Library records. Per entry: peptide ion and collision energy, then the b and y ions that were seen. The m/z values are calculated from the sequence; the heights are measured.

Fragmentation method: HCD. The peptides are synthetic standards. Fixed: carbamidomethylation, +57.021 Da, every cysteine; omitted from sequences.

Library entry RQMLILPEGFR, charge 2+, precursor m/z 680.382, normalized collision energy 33
175.119[599] = y1
285.167[70] = b2
322.187[30] = y2
378.233[30] = b6++
379.209[999] = y3
416.207[60] = b3
529.292[80] = b4
593.326[40] = b10++
605.304[320] = y5
642.376[290] = b5
718.388[220] = y6
755.460[809] = b6
831.472[140] = y7
944.556[180] = y8
981.555[699] = b8
1038.576[220] = b9
1075.597[250] = y9
1185.645[210] = b10
1203.655[569] = y10

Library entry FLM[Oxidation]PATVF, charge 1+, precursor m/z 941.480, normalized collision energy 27
261.160[100] = b2
265.155[20] = y2
366.202[30] = y3
408.195[509] = b3
505.248[20] = b4
534.292[999] = y5
576.285[170] = b5
677.333[140] = b6
681.328[120] = y6
776.401[230] = b7

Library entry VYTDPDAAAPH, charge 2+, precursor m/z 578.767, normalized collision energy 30
156.077[160] = y1
253.130[969] = y2
263.139[629] = b2
324.167[180] = y3
339.664[380] = y7++
364.187[130] = b3
395.204[90] = y4
397.177[60] = y8++
466.241[300] = y5
479.214[60] = b4
678.321[999] = y7
793.348[220] = y8
894.395[539] = y9
1057.458[100] = y10

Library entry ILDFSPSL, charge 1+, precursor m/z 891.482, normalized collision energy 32
219.134[150] = y2
227.175[150] = b2
316.187[999] = y3
342.202[380] = b3
403.219[260] = y4
489.271[40] = b4
576.303[90] = b5
673.356[20] = b6
760.388[20] = b7

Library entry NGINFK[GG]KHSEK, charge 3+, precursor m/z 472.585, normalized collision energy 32
147.113[220] = y1
172.072[310] = b2
250.627[40] = y4++
276.155[60] = y2
285.156[220] = b3
363.187[290] = y3
435.743[90] = y6++
500.246[320] = y4
509.277[330] = y7++
527.283[60] = b8++
566.299[979] = y8++
622.841[290] = y9++
628.341[240] = y5
635.320[170] = b10++
651.352[999] = y10++
870.479[170] = y6
1131.591[50] = y8

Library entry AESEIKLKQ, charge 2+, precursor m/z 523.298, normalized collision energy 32
147.076[999] = y1
201.087[892] = b2
275.171[274] = y2
288.119[143] = b3
315.221[71] = y5++
388.255[155] = y3
417.162[190] = b4
423.258[428] = y7++
487.779[166] = y8++
516.350[404] = y4
530.246[83] = b5
629.434[333] = y5
758.477[131] = y6
771.425[226] = b7
845.509[785] = y7
974.552[48] = y8

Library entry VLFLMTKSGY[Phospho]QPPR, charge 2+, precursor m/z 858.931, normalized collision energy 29
175.119[190] = y1
213.160[629] = b2
360.228[939] = b3
369.224[709] = y3
473.312[170] = b4
622.778[250] = y10++
679.320[649] = y11++
752.855[999] = y12++
797.334[539] = y6
884.366[989] = y7
920.527[180] = b8
1012.461[859] = y8
1113.509[809] = y9
1244.549[799] = y10
1357.633[160] = y11

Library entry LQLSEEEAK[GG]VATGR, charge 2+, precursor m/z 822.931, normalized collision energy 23
175.119[50] = y1
232.140[290] = y2
242.150[999] = b2
333.188[400] = y3
355.234[340] = b3
404.225[629] = y4
442.266[90] = b4
503.294[470] = y5
571.309[100] = b5
602.302[20] = y10++
645.818[130] = y11++
700.351[120] = b6
702.360[779] = y12++
745.432[310] = y6
766.389[330] = y13++
816.469[350] = y7
829.394[120] = b7
900.431[180] = b8
945.511[370] = y8
1074.554[450] = y9
1142.569[220] = b9
1203.596[320] = y10
1241.637[340] = b10
1290.628[789] = y11
1312.674[160] = b11
1403.713[559] = y12
1413.722[100] = b12

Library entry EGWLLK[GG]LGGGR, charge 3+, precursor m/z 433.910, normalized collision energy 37
145.085[10] = y3++
175.119[100] = y1
187.071[20] = b2
232.140[30] = y2
289.162[120] = y3
346.183[999] = y4
351.206[40] = y6++
373.151[100] = b3
407.748[20] = y7++
459.267[719] = y5
486.235[40] = b4
599.319[10] = b5
701.405[130] = y6
814.489[60] = y7
927.573[20] = y8

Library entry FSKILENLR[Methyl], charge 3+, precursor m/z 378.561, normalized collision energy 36
189.135[999] = y1
235.108[50] = b2
302.219[390] = y2
363.203[80] = b3
416.262[719] = y3
450.287[10] = y7++
476.287[230] = b4
545.304[649] = y4
589.371[20] = b5
658.388[999] = y5
771.472[729] = y6

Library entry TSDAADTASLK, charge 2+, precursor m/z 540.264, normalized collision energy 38
147.113[423] = y1
189.087[845] = b2
260.197[365] = y2
304.114[692] = b3
347.229[826] = y3
375.151[230] = b4
418.266[423] = y4
446.188[135] = b5
519.314[864] = y5
561.215[58] = b6
634.341[864] = y6
705.378[999] = y7
776.415[826] = y8
891.442[980] = y9
978.474[307] = y10

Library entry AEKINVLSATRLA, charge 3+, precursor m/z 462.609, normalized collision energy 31
201.087[30] = b2
329.182[30] = b3
359.240[20] = y3
428.250[20] = b8++
442.266[50] = b4
460.288[140] = y4
531.325[180] = y5
556.309[150] = b5
618.357[999] = y6
655.377[310] = b6
731.441[110] = y7

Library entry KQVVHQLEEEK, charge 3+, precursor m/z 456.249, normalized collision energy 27
147.113[524] = y1
257.161[66] = b2
276.155[819] = y2
296.682[508] = b5++
324.166[33] = y5++
356.229[98] = b3
360.711[655] = b6++
388.195[213] = y6++
405.198[197] = y3
417.253[213] = b7++
455.298[393] = b4
456.725[770] = y7++
481.775[377] = b8++
506.259[246] = y8++
534.241[475] = y4
546.296[786] = b9++
555.793[704] = y9++
592.357[639] = b5
610.817[917] = b10++
619.822[999] = y10++
647.325[885] = y5
720.415[66] = b6
775.383[508] = y6
833.499[49] = b7
912.442[180] = y7
962.542[33] = b8
1011.511[98] = y8
1091.584[16] = b9